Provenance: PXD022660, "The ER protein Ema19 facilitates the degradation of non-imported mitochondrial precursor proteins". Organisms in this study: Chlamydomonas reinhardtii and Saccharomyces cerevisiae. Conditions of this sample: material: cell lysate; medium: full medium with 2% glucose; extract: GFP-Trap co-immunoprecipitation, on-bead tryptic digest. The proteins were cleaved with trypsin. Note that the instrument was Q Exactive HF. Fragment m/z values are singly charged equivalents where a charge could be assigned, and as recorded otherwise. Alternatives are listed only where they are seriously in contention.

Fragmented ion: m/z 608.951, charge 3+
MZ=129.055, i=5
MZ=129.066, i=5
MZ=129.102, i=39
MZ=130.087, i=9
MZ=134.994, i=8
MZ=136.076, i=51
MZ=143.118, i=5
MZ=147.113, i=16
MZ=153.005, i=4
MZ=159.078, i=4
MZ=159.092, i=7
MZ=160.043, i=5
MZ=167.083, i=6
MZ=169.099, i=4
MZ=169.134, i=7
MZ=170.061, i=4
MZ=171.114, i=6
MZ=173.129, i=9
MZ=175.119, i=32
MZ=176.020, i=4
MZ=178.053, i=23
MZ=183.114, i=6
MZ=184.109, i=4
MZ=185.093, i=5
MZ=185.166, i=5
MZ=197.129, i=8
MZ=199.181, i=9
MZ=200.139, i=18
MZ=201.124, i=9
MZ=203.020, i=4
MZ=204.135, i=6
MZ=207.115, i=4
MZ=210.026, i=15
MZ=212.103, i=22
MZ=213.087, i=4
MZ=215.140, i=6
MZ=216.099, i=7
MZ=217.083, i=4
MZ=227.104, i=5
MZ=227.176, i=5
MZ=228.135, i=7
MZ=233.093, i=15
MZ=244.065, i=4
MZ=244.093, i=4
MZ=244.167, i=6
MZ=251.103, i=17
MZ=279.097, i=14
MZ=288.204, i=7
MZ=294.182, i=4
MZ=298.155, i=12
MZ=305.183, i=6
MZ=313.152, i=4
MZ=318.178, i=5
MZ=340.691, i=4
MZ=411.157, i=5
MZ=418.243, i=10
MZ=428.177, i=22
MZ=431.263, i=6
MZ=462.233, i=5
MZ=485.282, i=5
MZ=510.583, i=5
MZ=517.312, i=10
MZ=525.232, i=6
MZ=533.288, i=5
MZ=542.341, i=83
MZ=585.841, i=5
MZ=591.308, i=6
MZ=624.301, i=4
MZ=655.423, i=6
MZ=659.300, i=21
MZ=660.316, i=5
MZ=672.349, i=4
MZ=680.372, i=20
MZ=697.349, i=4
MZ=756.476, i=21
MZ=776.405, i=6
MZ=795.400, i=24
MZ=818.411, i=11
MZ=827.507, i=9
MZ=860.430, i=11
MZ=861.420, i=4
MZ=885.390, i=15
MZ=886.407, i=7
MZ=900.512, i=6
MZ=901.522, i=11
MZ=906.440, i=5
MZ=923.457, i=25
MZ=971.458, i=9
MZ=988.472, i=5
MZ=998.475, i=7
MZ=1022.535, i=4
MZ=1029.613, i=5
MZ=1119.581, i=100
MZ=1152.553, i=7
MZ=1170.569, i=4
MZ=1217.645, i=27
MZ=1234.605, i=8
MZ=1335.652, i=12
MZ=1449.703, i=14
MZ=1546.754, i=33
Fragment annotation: 136.076 Y immonium, 175.119 y1, 251.103 a2, 279.097 b2, 313.152 int. PNT, 340.691 y5++, 418.243 y3, 428.177 int. DPNT, 462.233 y7++, 517.312 y4, 525.232 int. PNTDP, 624.301 int. PNTDPV, 680.372 y5, 795.400 y6, 906.440 y7-NH3, 923.457 y7, 1022.535 y8, 1119.581 y9, 1234.605 y10, 1335.652 y11, 1449.703 y12, 1546.754 y13
Proposed peptide: YDPNTDPVQDYVKDR
Estimated probability: 99%
Alternatives: -
Chemical formula: C79H117N21O29; Calculated monoisotopic mass: 1823.8326 Da; Intensity explained: 37%; Bond coverage: 12 of 14; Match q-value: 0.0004; Source protein: Nucleoporin NUP157 (NUP157, P40064); Location: 1372-1386; Organism: Saccharomyces cerevisiae; Measured neutral mass: 1823.831 Da